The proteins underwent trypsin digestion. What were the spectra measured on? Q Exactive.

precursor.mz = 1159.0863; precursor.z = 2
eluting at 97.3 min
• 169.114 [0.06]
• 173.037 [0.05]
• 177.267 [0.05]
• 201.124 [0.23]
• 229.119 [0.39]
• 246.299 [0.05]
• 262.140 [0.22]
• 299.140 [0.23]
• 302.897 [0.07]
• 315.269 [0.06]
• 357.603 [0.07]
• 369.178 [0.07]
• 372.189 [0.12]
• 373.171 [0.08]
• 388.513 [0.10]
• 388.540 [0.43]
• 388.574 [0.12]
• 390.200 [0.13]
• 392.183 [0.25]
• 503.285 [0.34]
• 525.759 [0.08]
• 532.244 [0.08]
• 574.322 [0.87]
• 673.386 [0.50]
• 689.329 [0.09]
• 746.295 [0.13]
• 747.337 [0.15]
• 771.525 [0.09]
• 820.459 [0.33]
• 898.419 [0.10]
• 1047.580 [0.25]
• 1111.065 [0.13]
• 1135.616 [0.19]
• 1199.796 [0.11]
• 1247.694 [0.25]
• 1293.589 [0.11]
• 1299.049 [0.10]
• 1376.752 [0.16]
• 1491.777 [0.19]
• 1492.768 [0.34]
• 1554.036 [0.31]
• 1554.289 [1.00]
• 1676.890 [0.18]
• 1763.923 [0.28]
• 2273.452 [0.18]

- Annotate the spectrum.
  * 262.140 = y2
* 390.200 = y3
* 503.285 = y4
* 574.322 = y5
* 673.386 = y6
* 820.459 = y7
* 1047.580 = y9
* 1247.694 = y11
* 1376.752 = y12
* 1491.777 = y13
* 229.119 = b2
* 392.183 = b3
* 372.189 = y3-18
* 373.171 = y3-17
* 201.124 = a2
* 1492.768 = y13 isotope

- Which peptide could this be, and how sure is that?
  1. EVYYSALDELSNLFVALQDK | 99%